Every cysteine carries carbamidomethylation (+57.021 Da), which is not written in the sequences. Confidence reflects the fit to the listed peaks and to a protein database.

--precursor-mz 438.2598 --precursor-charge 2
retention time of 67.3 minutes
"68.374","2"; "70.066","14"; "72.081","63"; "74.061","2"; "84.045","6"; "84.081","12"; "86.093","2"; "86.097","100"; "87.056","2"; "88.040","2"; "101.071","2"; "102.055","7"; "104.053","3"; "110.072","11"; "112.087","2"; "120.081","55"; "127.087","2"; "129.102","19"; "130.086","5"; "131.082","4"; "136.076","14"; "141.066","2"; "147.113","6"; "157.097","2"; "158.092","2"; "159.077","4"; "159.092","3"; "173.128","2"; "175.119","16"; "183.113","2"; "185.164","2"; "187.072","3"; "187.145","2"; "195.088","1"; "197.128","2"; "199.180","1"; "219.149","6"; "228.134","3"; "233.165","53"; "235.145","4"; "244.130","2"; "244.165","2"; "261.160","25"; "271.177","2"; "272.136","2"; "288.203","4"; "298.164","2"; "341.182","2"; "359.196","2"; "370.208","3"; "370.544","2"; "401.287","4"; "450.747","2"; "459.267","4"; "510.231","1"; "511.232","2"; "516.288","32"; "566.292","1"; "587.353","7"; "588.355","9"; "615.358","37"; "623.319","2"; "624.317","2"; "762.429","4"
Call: LFVGGLNR (0.99)
Mods: none | Formula: C40H66N12O10 | Precursor error: +2.9 ppm | Intensity explained: 72% | Protein: RRM domain-containing protein (NEMVEDRAFT_v1g119483, A7SIF0) | Residues: 16-23 | Stretches of unproven order: G5-L6
Fragment matches: 72.081 -> Imm-V, 86.097 -> Imm-L/I, 87.056 -> Imm-N, 112.087 -> Imm-R-NH3, 120.081 -> Imm-F, 129.102 -> int. VG-CO, 157.097 -> int. VG, 158.092 -> y1-NH3, 175.119 -> y1, 228.134 -> int. LN, 233.165 -> a2, 261.160 -> b2, 272.136 -> y2-NH3, 459.267 -> y4, 516.288 -> y5, 587.353 -> b6, 615.358 -> y6, 762.429 -> y7

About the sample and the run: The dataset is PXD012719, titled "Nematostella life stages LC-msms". The sample was taken from Nematostella vectensis. The peptides come from proteins digested with trypsin. Data were collected with HCD fragmentation on Q Exactive.